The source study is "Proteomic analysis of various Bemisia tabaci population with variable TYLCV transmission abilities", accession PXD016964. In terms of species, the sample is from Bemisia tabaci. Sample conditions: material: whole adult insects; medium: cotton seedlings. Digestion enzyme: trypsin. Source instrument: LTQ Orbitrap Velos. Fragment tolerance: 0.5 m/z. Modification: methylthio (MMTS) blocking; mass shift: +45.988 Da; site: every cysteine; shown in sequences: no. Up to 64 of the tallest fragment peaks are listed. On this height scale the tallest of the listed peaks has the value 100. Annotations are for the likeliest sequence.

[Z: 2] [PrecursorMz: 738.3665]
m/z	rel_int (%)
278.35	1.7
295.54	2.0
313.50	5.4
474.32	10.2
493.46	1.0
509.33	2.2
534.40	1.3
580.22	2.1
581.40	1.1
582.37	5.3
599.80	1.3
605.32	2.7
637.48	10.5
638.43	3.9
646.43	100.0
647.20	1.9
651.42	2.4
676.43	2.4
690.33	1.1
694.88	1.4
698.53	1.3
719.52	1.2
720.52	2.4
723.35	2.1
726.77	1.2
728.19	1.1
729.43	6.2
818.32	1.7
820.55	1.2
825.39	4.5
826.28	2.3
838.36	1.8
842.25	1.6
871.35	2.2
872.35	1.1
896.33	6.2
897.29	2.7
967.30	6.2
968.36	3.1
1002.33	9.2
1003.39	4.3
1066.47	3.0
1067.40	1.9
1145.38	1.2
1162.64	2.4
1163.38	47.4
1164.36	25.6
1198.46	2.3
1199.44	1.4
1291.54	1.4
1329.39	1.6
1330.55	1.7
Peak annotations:
646.43	y12^2
1163.38	y11
1164.36	y11 13C
637.48	y12-H2O^2
474.32	y4
1002.33	b10
729.43	precursor-H2O^2
967.30	y9
896.33	y8
582.37	y11^2
825.39	y7
1003.39	b10 13C
968.36	y9 13C
1066.47	y10
897.29	y8 13C
605.32	y5
651.42	b7
676.43	y6
826.28	y7 13C
1198.46	b12
871.35	b9
509.33	b5
580.22	b6
1067.40	y10 13C
1199.44	b12 13C
872.35	b9 13C
581.40	b6 13C
Sequences that fit: {"SPKPVAACAMPVMK": "very high"}
Calculated monoisotopic mass: 1474.7169 Da; Intensity explained: 86%; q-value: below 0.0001; Protein: NADH-ubiquinone oxidoreductase 75 kDa subunit, mitochondrial (BEMITA_LOCUS10417, A0A9P0AHB5); Location: 86-99